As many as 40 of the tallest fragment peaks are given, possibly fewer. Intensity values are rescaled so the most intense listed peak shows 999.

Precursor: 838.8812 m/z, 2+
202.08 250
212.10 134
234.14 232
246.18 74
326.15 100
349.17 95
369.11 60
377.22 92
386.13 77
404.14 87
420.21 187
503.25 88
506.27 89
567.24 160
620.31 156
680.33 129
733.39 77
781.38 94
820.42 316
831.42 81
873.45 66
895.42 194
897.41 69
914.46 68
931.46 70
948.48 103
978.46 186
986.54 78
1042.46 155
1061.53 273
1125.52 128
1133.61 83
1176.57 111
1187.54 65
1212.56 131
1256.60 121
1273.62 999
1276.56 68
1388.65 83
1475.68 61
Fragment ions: 246.18 -> y2 +VK, 377.22 -> y3 +M, 506.27 -> y4 +E, 620.31 -> y5 +N, 733.39 -> y6 +L, 820.42 -> y7 +S, 948.48 -> y8 +Q, 1176.57 -> y10 +NN, 1273.62 -> y11 +P, 1388.65 -> y12 +D, 1475.68 -> y13 +S, 202.08 -> b2 +NS, 404.14 -> b4 +SD, 931.46 -> y8-NH3, 1256.60 -> y11-NH3, 386.13 -> b4-H2O, 212.10 -> PN internal, 326.15 -> PNN internal
Candidates:
#1 NSSDPNNQSLNEMVK (prob. 99%)
PTMs: none
Molecular formula: C66H109N21O28S
Calculated monoisotopic mass: 1675.7472 Da
Precursor error: +0.4 ppm
Matched intensity: 53%
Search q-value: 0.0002
Neutral mass: 1675.748 Da

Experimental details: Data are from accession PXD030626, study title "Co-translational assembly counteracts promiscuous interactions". Material from Saccharomyces cerevisiae was analysed. Experimental condition: material: affinity pull-down eluate. Proteins were subjected to digestion with trypsin. Tandem mass spectra were obtained on Orbitrap Fusion Lumos. The peak lists were processed by MaxQuant, which moves fragments of known charge to their 1+ m/z.